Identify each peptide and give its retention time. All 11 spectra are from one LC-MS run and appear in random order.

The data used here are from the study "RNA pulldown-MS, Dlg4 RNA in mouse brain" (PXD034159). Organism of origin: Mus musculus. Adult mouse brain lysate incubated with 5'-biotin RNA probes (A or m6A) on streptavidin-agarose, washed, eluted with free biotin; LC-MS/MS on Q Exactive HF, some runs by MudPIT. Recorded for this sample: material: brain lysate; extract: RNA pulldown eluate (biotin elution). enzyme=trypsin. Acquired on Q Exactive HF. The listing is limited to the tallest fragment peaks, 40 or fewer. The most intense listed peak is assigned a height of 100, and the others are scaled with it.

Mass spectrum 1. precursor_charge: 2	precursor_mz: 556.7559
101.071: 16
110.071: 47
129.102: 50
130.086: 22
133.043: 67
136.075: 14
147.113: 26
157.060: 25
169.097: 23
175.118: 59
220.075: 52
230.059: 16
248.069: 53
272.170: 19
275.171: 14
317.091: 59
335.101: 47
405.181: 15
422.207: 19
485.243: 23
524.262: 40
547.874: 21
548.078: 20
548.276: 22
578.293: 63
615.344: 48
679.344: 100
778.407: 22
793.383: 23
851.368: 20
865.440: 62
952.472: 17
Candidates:
  C[Carbamidomethyl]SSVTGVM[Oxidation]QK (99%)
Peak identities: [(101.071, "imm. Q"), (129.102, "y1-H2O"), (130.086, "y1-NH3"), (133.043, "a1"), (147.113, "y1"), (220.075, "a2"), (230.059, "b2-H2O"), (248.069, "b2"), (275.171, "y2"), (317.091, "b3-H2O"), (335.101, "b3"), (405.181, "y3-NH3"), (422.207, "y3"), (578.293, "y5"), (615.344, "y6-CH4SO"), (679.344, "y6"), (778.407, "y7"), (865.440, "y8"), (952.472, "y9")]
Retention time: 21.2 min

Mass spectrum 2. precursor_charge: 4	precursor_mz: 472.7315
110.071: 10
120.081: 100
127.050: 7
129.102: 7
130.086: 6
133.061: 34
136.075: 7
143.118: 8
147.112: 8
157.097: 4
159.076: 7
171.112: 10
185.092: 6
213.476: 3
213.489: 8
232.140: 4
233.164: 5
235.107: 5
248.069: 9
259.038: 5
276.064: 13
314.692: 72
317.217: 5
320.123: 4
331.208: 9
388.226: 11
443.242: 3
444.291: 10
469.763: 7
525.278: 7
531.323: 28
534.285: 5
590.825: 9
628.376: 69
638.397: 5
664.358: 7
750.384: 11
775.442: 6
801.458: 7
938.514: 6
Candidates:
  DC[Carbamidomethyl]LGDFIEHYAHLGLK (99%)
Peak identities: [(110.071, "imm. H"), (120.081, "imm. F"), (129.102, "y1-H2O"), (130.086, "y1-NH3"), (136.075, "imm. Y"), (143.118, "internal LG-CO"), (147.112, "y1"), (171.112, "internal LG"), (235.107, "internal YA"), (248.069, "a2"), (276.064, "b2"), (317.217, "y3"), (320.123, "internal GDF"), (443.242, "y11+++"), (469.763, "y8++"), (525.278, "y9-H2O++"), (534.285, "y9++"), (590.825, "y10++"), (638.397, "y6"), (664.358, "y11++"), (750.384, "y13++"), (801.458, "y7"), (938.514, "y8")]
Retention time: 87.9 min

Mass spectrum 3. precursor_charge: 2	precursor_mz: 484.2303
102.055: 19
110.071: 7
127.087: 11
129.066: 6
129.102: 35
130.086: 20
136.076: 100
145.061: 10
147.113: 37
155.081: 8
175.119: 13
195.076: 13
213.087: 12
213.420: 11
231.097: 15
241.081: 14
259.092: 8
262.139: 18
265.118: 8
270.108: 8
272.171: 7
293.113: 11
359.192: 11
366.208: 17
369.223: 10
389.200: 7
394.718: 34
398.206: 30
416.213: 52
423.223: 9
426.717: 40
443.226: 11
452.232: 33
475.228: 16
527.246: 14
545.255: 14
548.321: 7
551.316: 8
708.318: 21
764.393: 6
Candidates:
  DGPM[Oxidation]KFEK (99%)
Peak identities: [(102.055, "imm. E"), (129.102, "y1-H2O"), (130.086, "y1-NH3"), (145.061, "a2"), (147.113, "y1"), (270.108, "b3"), (366.208, "y6-CH4SO++"), (389.200, "y6-H2O++"), (394.718, "y7-CH4SO++"), (398.206, "y6++"), (423.223, "y3"), (426.717, "y7++"), (452.232, "precursor-CH4SO++"), (475.228, "precursor-H2O++"), (551.316, "y4")]
Retention time: 20.9 min

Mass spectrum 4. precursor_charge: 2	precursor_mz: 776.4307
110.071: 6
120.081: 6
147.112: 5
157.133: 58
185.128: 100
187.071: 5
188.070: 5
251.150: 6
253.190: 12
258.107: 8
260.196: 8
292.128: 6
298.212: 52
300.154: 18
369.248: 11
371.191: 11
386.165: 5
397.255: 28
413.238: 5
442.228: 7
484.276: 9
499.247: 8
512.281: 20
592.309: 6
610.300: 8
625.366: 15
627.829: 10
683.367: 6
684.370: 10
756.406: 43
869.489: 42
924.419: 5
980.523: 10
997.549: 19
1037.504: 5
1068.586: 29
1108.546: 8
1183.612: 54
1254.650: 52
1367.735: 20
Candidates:
  ALLADAQIMLDHLK (99%)
Peak identities: [(110.071, "imm. H"), (147.112, "y1"), (157.133, "a2"), (185.128, "b2"), (187.071, "internal AD"), (251.150, "internal HL"), (258.107, "internal ADA"), (260.196, "y2"), (298.212, "b3"), (300.154, "internal LAD"), (369.248, "b4"), (371.191, "internal LADA"), (386.165, "internal ADAQ"), (397.255, "y3"), (413.238, "internal LLAD"), (484.276, "b5"), (512.281, "y4"), (592.309, "y10++"), (625.366, "y5"), (627.829, "y11++"), (683.367, "b7"), (684.370, "y12++"), (756.406, "y6"), (869.489, "y7"), (980.523, "y8-NH3"), (997.549, "y8"), (1068.586, "y9"), (1183.612, "y10"), (1254.650, "y11"), (1367.735, "y12")]
Retention time: 85.5 min

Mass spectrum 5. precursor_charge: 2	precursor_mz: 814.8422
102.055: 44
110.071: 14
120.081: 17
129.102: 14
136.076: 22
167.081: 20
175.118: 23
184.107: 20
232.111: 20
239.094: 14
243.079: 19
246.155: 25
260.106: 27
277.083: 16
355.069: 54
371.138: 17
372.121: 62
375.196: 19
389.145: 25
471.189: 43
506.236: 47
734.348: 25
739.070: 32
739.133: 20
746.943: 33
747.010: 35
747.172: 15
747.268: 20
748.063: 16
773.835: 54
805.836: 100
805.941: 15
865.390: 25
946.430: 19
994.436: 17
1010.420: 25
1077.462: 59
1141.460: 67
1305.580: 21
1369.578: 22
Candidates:
  QMEVM[Oxidation]EMEVMEAR (99%)
Peak identities: [(102.055, "imm. E"), (175.118, "y1"), (232.111, "a2"), (243.079, "b2-NH3"), (246.155, "y2"), (260.106, "b2"), (277.083, "internal M[Oxidation]E"), (371.138, "b3-H2O"), (372.121, "b3-NH3"), (375.196, "y3"), (389.145, "b3"), (471.189, "b4-NH3"), (506.236, "y4"), (734.348, "y6"), (747.268, "b6-NH3"), (805.836, "precursor-H2O++"), (865.390, "y7"), (994.436, "y8"), (1077.462, "y9-CH4SO"), (1141.460, "y9"), (1305.580, "y11-CH4SO"), (1369.578, "y11")]
Retention time: 57.3 min

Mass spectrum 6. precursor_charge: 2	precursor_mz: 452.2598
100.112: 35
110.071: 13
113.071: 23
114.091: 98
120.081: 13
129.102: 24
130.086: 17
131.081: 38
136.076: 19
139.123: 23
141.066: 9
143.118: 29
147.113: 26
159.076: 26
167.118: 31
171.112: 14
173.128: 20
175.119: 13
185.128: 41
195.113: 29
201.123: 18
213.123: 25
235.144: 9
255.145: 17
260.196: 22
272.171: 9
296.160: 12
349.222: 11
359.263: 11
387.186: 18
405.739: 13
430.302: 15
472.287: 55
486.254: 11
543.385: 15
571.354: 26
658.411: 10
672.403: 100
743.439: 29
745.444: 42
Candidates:
  GTSDLAVLK (99%)
Peak identities: [(129.102, "y1-H2O"), (130.086, "y1-NH3"), (131.081, "a2"), (141.066, "b2-H2O"), (147.113, "y1"), (159.076, "b2"), (260.196, "y2"), (359.263, "y3"), (387.186, "internal SDLA"), (430.302, "y4"), (543.385, "y5"), (658.411, "y6"), (745.444, "y7")]
Retention time: 43.5 min

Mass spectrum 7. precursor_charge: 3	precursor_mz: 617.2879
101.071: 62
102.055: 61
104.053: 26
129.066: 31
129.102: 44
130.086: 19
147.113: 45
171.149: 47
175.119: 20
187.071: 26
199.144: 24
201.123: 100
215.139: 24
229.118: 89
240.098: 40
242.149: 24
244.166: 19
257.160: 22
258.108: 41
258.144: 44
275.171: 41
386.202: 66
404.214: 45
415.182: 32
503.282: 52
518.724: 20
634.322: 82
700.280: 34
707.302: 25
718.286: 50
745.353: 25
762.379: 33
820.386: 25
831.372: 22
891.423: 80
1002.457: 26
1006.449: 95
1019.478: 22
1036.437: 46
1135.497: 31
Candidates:
  LDGESSELQEQMVEQK (99%)
Peak identities: [(101.071, "imm. Q"), (102.055, "imm. E"), (104.053, "imm. M"), (129.102, "y1-H2O"), (130.086, "y1-NH3"), (147.113, "y1"), (187.071, "internal GE"), (201.123, "a2"), (229.118, "b2"), (240.098, "internal QE-H2O"), (242.149, "internal LQ"), (257.160, "y2-H2O"), (258.108, "internal QE"), (258.144, "a3"), (275.171, "y2"), (386.202, "y3-H2O"), (404.214, "y3"), (415.182, "b4"), (503.282, "y4"), (634.322, "y5"), (700.280, "b7-H2O"), (718.286, "b7"), (745.353, "y6-NH3"), (762.379, "y6"), (831.372, "b8"), (891.423, "y7"), (1002.457, "y8-NH3"), (1019.478, "y8")]
Retention time: 44.9 min

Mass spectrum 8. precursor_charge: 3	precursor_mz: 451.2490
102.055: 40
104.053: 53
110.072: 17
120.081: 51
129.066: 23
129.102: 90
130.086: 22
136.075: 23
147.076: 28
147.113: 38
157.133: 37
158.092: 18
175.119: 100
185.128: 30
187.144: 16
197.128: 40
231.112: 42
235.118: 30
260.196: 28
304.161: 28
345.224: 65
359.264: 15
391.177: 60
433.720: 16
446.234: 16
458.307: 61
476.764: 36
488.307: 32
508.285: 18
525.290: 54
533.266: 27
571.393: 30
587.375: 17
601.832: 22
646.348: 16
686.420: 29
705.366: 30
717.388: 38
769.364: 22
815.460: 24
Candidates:
  SSKPHEDIIGIR (99%)
Peak identities: [(102.055, "imm. E"), (110.072, "imm. H"), (147.076, "a2"), (158.092, "y1-NH3"), (175.119, "y1"), (345.224, "y3"), (391.177, "b7++"), (458.307, "y4"), (476.764, "y8++"), (525.290, "y9++"), (571.393, "y5"), (686.420, "y6"), (815.460, "y7")]
Retention time: 35.8 min

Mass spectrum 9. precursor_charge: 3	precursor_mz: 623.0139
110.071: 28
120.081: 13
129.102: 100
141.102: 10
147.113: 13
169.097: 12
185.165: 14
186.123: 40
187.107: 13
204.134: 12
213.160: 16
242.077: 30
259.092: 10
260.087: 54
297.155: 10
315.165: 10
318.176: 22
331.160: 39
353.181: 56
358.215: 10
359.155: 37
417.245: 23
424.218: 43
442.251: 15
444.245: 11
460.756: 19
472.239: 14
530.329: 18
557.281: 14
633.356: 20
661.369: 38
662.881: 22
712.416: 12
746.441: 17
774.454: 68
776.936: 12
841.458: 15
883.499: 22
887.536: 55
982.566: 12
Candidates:
  GKEEVASALVHILQSTGK (99%)
Peak identities: [(110.071, "imm. H"), (129.102, "y1-H2O"), (147.113, "y1"), (169.097, "b2-NH3"), (186.123, "b2"), (187.107, "y2-NH3"), (204.134, "y2"), (297.155, "b3-H2O"), (315.165, "b3"), (442.251, "y8++"), (633.356, "y6"), (662.881, "y13++"), (712.416, "y14++"), (746.441, "y7"), (776.936, "y15++"), (841.458, "y16++"), (883.499, "y8"), (982.566, "y9")]
Retention time: 74.9 min

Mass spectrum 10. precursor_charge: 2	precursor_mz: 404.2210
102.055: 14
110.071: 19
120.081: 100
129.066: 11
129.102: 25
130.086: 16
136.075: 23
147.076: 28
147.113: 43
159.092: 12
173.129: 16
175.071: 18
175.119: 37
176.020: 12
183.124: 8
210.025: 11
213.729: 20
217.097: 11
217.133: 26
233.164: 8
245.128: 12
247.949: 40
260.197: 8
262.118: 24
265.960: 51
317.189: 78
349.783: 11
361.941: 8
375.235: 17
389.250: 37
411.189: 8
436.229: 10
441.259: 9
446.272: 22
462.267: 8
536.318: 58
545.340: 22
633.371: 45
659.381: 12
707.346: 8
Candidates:
  SSPFLTR (95%)
Peak identities: [(120.081, "imm. F"), (147.076, "a2"), (175.071, "b2"), (175.119, "y1"), (217.133, "internal PF-CO"), (245.128, "internal PF"), (317.189, "y5++"), (389.250, "y3"), (536.318, "y4"), (633.371, "y5")]
Retention time: 38.2 min

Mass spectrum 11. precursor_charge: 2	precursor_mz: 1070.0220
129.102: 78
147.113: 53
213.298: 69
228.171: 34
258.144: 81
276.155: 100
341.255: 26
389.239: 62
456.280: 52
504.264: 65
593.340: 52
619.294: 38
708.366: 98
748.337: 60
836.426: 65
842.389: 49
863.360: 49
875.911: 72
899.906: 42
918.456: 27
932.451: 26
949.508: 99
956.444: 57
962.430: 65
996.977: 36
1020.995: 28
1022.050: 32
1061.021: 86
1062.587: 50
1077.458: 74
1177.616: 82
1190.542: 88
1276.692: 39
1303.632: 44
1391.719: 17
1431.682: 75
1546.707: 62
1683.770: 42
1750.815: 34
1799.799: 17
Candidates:
  VKLDHDGAILDVDEDDIEK (99%)
Peak identities: [(129.102, "y1-H2O"), (147.113, "y1"), (228.171, "b2"), (258.144, "y2-H2O"), (276.155, "y2"), (341.255, "b3"), (389.239, "y3"), (456.280, "b4"), (504.264, "y4"), (593.340, "b5"), (619.294, "y5"), (708.366, "b6"), (748.337, "y6"), (836.426, "b8"), (842.389, "y15++"), (863.360, "y7"), (875.911, "b16++"), (899.906, "y16++"), (932.451, "b17++"), (949.508, "b9"), (956.444, "y17++"), (962.430, "y8"), (996.977, "b18++"), (1061.021, "precursor-H2O++"), (1062.587, "b10"), (1077.458, "y9"), (1177.616, "b11"), (1190.542, "y10"), (1276.692, "b12"), (1303.632, "y11"), (1391.719, "b13"), (1431.682, "y13"), (1546.707, "y14"), (1683.770, "y15"), (1750.815, "b16")]
Retention time: 55.4 min